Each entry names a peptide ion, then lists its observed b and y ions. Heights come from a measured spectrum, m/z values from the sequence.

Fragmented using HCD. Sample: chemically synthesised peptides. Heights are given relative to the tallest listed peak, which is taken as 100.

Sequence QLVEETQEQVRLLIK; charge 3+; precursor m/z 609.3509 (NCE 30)
147.113 29 y1
242.150 18 b2
260.197 14 y2
341.218 7 b3
373.281 2 y3
435.300 2 y7++
499.821 9 y8++
563.851 12 y9++
614.375 44 y10++
642.466 5 y5
678.896 65 y11++
741.535 2 y6
743.417 100 y12++
792.951 80 y13++
849.493 6 y14++
869.593 6 y7
998.636 8 y8
1227.742 2 y10

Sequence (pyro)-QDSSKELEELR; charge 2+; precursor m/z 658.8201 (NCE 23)
175.119 18 y1
288.203 100 y2
401.130 5 b4
417.246 35 y3
458.759 17 y7++
502.275 14 y8++
529.225 17 b5
545.791 85 y9++
546.288 71 y4
771.352 25 b7
788.415 88 y6
900.395 20 b8
916.510 9 y7
1029.437 41 b9
1142.521 10 b10

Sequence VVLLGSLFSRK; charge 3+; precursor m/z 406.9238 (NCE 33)
147.113 1 y1
199.144 19 b2
269.161 2 y4++
303.214 2 y2
312.228 3 b3
325.703 3 y5++
369.219 6 y6++
390.246 14 y3
397.730 15 y7++
454.272 15 y8++
510.814 7 y9++
537.314 36 y4
650.398 14 y5
737.430 14 y6
794.452 100 y7
907.536 29 y8

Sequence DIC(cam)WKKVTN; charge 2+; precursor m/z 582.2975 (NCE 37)
133.061 100 y1
229.118 51 b2
234.108 87 y2
333.177 5 y3
388.227 16 y6++
389.149 71 b3
461.272 62 y4
465.747 3 b7++
468.242 77 y7++
516.271 7 b8++
524.784 11 y8++
575.228 5 b4
589.367 57 y5
775.446 37 y6
831.418 13 b6
930.487 14 b7
935.477 27 y7
1031.534 3 b8

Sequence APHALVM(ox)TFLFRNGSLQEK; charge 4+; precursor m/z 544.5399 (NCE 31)
147.113 17 y1
169.097 8 b2
276.155 11 y2
295.176 3 b6++
306.156 9 b3
368.694 6 b7++
377.193 11 b4
404.214 4 y3
466.251 6 y8++
490.277 22 b5
517.298 4 y4
539.786 53 y9++
589.346 33 b6
596.328 100 y10++
661.352 7 y6
669.862 50 y11++
720.386 62 y12++
736.381 9 b7
775.394 4 y7
786.411 3 b14++
793.903 9 y13++
837.429 7 b8
931.496 2 y8
935.498 2 y16++
1078.564 2 y9

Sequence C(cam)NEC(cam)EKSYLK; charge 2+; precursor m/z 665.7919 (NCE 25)
147.113 100 y1
260.197 60 y2
275.081 73 b2
404.123 49 b3
423.260 20 y3
510.292 66 y4
536.197 12 b8++
564.154 11 b4
585.777 27 y9++
592.739 15 b9++
638.387 38 y5
693.197 26 b5
767.430 24 y6
821.292 14 b6
908.324 20 b7
927.460 66 y7
1056.503 63 y8
1071.387 46 b8
1184.471 82 b9